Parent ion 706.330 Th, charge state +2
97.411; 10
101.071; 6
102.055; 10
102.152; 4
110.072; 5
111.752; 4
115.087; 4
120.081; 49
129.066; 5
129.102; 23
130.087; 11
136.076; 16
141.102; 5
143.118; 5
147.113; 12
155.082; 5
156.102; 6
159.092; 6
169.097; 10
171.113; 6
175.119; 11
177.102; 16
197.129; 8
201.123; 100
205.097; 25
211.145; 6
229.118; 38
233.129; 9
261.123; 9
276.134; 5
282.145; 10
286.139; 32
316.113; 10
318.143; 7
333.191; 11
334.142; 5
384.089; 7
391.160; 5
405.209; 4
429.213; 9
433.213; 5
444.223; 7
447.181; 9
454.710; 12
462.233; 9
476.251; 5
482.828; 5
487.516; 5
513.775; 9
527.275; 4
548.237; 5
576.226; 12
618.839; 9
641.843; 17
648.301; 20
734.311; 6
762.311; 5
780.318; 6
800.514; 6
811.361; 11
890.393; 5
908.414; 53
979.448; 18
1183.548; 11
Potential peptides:
  DIGFAPYGEEWK (prob. 99%)
Elemental formula: C67H90N14O20; Calculated monoisotopic mass: 1410.6456 Da; Explained intensity: 75%; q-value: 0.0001; Order taken from the database: D1-I2, G8-E9
Peak assignments:
mz,ion
102.055,imm(E)
120.081,imm(F)
129.102,y1-H2O
130.087,y1-NH3
136.076,imm(Y)
141.102,internal AP-CO
143.118,internal IG-CO
147.113,y1
159.092,imm(W)
169.097,internal AP
171.113,internal IG
177.102,internal GF-CO
201.123,a2
205.097,internal GF
229.118,b2
233.129,internal PY-CO
261.123,internal PY
276.134,internal GFA
286.139,b3
316.113,internal GEE
318.143,internal PYG
333.191,y2
405.209,a4
433.213,b4
444.223,y3-H2O
454.710,y7^2
462.233,y3
576.226,internal PYGEE
648.301,y5
762.311,internal PYGEEW
811.361,y6
908.414,y7
979.448,y8
1183.548,y10

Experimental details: Proteins were cut into peptides with trypsin. The instrument was Q Exactive, and the fragmentation method was HCD.